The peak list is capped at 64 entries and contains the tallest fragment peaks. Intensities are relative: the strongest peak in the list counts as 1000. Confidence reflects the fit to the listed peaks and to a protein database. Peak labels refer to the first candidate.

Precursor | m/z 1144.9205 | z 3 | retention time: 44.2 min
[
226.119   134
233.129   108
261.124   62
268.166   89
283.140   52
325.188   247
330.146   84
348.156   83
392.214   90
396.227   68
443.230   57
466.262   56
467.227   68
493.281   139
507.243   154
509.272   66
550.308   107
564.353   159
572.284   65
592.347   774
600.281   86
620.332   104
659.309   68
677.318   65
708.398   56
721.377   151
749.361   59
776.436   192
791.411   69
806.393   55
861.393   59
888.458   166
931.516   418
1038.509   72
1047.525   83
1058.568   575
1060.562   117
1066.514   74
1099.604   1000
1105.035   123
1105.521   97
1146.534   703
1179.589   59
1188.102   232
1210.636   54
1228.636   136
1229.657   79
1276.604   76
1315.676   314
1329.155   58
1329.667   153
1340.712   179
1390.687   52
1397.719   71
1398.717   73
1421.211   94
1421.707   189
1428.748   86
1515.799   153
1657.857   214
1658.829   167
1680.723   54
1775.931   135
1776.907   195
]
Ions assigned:
- 226.119: PQ internal
- 233.129: PY-CO internal
- 261.124: PY internal
- 268.166: b3
- 283.140: PGQ internal
- 325.188: PQV internal
- 330.146: PYS-H2O internal
- 348.156: PYS internal
- 392.214: y4
- 396.227: VAPQ internal
- 466.262: y9++
- 467.227: PSPGGA internal
- 493.281: b5
- 507.243: y5
- 509.272: PQVPS internal
- 550.308: y11++
- 564.353: a6
- 592.347: b6
- 600.281: PGQGPY internal
- 620.332: y6
- 677.318: PYSLSE internal
- 721.377: y7
- 776.436: b8
- 888.458: y17++
- 931.516: y9
- 1038.509: y20-NH3++
- 1058.568: b12
- 1099.604: y11
- 1179.589: y23-NH3++
- 1188.102: y23++
- 1210.636: y12-H2O
- 1228.636: y12
- 1315.676: y13
- 1329.155: y27++
- 1329.667: y27++ isotope
- 1340.712: b15
- 1397.719: b16
- 1398.717: b16 isotope
- 1421.211: y29++
- 1421.707: y29++ isotope
- 1428.748: y14
- 1515.799: y15
- 1657.857: b18
- 1775.931: y17
Best match: PVAPQVPSPGGAPGQGPYPYSLSEPAPLTLDTSGK - 99%
Molecular formula: C155H238N38O50
Theoretical neutral mass: 3431.7249 Da
Precursor mass error: +4.3 ppm
Matched intensity: 77%
Order not shown by the fragments: P1-A3, P4-Q5, P7-S8, P9-A12, P13-Q15, P17-Y18, P19-Y20, P25-A26, P27-L28, T32-K35

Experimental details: Sample: Homo sapiens. Digested with trypsin. The data were collected using HCD fragmentation.